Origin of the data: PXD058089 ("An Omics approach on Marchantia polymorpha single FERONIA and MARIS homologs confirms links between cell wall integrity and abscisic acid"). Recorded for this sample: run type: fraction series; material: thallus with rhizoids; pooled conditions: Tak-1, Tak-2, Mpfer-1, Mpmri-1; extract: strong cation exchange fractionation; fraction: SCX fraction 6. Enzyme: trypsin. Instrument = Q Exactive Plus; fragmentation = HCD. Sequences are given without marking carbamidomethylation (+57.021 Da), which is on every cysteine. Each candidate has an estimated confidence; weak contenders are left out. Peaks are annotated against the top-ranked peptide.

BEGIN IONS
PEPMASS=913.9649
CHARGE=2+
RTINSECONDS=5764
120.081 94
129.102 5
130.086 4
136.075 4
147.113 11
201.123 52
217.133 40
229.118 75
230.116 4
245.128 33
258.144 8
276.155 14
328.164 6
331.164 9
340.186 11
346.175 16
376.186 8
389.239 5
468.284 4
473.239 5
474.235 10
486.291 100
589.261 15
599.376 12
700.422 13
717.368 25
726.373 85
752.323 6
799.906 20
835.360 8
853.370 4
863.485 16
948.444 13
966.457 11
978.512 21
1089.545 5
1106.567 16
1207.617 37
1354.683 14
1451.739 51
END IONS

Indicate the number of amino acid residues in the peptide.
It contains 15 residues.

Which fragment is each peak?
y1 = 147.113; y2 = 276.155; y3 = 389.239; y4 = 486.291; y5 = 599.376; y6 = 700.422; y7 = 863.485; y8 = 978.512; y9 = 1106.567; y10 = 1207.617; y11 = 1354.683; y12 = 1451.739; y12++ = 726.373; y13++ = 799.906; b2 = 229.118; b3 = 376.186; b4 = 473.239; y1-H2O = 129.102; y1-NH3 = 130.086; y2-H2O = 258.144; y4-H2O = 468.284; y9-NH3 = 1089.545; y12-H2O++ = 717.368; a2 = 201.123; FP-CO internal = 217.133; FP internal = 245.128; PFT-H2O internal = 328.164; PLE internal = 340.186; PFT internal = 346.175; PFTQ internal = 474.235; PFTQD internal = 589.261; PFTQDY internal = 752.323; imm F = 120.081; imm Y = 136.075

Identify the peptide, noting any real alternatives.
DLFPFTQDYTLPLEK
Assignment confidence: very strong

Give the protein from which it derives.
Globin domain-containing protein (AXG93_3822s1490, A0A176WLI6), residues 65 to 79; it is shared, with other genes numbering 1.

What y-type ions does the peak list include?
y1, y2, y3, y4, y5, y6, y7, y8, y9, y10, y11, y12 and y13.

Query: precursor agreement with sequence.
m/z (calc) = 913.9642; error = +0.8 ppm.

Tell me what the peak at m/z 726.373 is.
Peak at m/z 726.373, assigned y12++: the last 12 residues (PFTQDYTLPLEK), charge 2+.